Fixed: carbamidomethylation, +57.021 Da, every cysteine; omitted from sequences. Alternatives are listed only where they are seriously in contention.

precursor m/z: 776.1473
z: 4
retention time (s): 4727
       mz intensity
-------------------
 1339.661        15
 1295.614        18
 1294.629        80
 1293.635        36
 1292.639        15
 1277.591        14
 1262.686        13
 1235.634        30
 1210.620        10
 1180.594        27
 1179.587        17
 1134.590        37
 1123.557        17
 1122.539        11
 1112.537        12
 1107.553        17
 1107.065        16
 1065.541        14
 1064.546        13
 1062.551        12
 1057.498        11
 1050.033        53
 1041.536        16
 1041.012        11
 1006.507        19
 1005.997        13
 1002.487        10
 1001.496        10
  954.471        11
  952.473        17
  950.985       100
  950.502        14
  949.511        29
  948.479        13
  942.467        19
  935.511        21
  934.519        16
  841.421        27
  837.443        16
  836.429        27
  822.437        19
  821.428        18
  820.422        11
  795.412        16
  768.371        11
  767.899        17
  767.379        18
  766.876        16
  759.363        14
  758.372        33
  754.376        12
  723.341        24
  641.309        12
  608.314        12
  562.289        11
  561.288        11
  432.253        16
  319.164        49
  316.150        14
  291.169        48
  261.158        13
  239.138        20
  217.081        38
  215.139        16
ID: (ac)-LYLEGTGINPTPVDLHEQQLSLNQHSR [40%]; else something unlisted [60%]
Measured neutral mass: 3100.560 Da
Labelled peaks: y16++ at 950.985; y18++ at 1050.033; b2 at 319.164; a2 at 291.169; b7-H2O at 758.372; y7 at 841.421; y16-NH3++ at 942.467; y19++ at 1107.065; y18-NH3++ at 1041.536; y13++ at 795.412; b3 at 432.253; y11 at 1339.661; y9-NH3 at 1065.541; y9-H2O at 1064.546; y5 at 641.309; b4 at 561.288; y18-H2O++ at 1041.012; y17++ at 1001.496; y10 at 1210.620

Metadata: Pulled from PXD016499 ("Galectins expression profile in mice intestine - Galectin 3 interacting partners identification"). The sample was obtained from Mus musculus. The sample: strain: C57BL/6; material: jejunum enterocytes. The proteins had been digested by trypsin. Fragmentation method: HCD.